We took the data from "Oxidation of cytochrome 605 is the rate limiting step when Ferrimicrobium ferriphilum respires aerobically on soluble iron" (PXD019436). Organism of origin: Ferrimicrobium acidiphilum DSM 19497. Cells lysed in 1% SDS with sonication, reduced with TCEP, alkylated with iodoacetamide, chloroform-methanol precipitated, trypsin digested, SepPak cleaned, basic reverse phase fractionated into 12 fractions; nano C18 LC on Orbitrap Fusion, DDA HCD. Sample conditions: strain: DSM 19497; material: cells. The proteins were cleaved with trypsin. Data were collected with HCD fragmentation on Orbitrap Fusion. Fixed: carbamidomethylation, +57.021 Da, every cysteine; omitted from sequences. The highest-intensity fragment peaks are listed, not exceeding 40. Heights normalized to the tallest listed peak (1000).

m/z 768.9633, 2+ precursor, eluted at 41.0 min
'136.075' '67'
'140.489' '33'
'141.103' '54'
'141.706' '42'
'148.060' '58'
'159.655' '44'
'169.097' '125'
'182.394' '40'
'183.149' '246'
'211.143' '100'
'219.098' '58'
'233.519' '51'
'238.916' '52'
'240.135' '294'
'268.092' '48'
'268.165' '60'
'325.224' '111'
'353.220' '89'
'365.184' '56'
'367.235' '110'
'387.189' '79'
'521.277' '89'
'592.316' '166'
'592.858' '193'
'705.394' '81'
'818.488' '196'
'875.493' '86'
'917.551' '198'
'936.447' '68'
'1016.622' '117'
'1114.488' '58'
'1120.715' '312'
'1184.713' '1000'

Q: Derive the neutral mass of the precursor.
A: Using (m/z − 1.00728) × 2, the mass is 1535.912 Da.

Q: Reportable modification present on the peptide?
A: Yes. Modification(s): oxidation on M14.

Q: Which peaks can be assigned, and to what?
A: 365.184 is y3+; 521.277 is y5+; 592.316 is y6+; 705.394 is y7+; 818.488 is y8+; 917.551 is y9+; 1016.622 is y10+; 1184.713 is y12+; 592.858 is y12++; 240.135 is b3+; 353.220 is b4+; 1120.715 is y12-CH4SO+; 325.224 is a4+; 141.103 is AP-CO internal; 169.097 is AP internal; 183.149 is PI-CO internal; 211.143 is PI internal; 268.165 is PAV internal; 367.235 is PAVV internal

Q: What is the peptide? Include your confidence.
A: AAPIPAVVILAGVM[+15.9949]AK
ID confidence: 0.98